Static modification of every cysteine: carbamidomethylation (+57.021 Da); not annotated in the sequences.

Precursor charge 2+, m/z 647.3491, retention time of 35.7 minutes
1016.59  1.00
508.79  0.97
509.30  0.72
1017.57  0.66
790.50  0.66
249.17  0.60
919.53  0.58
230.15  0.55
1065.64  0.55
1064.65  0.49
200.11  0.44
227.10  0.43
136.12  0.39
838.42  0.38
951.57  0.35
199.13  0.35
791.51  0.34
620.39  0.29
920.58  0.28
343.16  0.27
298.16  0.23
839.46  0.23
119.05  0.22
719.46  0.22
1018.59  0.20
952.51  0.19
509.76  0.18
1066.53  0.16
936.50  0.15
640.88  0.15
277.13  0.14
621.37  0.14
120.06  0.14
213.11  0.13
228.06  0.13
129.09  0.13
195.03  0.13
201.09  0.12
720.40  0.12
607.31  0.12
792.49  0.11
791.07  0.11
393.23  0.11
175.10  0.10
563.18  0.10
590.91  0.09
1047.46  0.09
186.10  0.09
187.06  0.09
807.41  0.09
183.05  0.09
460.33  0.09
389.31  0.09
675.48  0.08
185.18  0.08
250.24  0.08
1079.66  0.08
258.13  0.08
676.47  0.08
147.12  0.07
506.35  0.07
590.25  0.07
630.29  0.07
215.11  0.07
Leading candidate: TQLLCAFALEK (very likely, 90%)
Matched intensity: 21%
Backbone bonds with an ion: 7 of 10
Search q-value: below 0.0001
Protein: Probable cytosol aminopeptidase (pepA, A9A408)
Residues: 12-22
Precursor neutral mass: 1292.684 Da
Order not shown by the fragments: T1-Q2, C5-A6, L9-E10
Peak annotations: 230.15 is b_2, 1064.65 is y_9, 838.42 is y_7, 951.57 is y_8, 343.16 is b_3, 839.46 is y_7 isotope, 952.51 is y_8 isotope, 213.11 is b_2-NH3, 129.09 is y_1-H2O, 607.31 is y_5, 460.33 is y_4, 389.31 is y_3, 258.13 is y_2-H2O, 147.12 is y_1, 590.25 is y_5-NH3

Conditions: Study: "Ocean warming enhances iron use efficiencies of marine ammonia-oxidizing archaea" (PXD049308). The sample comes from Nitrosopumilus maritimus SCM1. Sample details: strain: SCM1; material: whole cells; medium: trace metal clean medium with 1 mM ammonia. The protease used was trypsin. Analysis was carried out on Orbitrap Fusion. Fragment masses are of low resolution, good to about 0.5 m/z.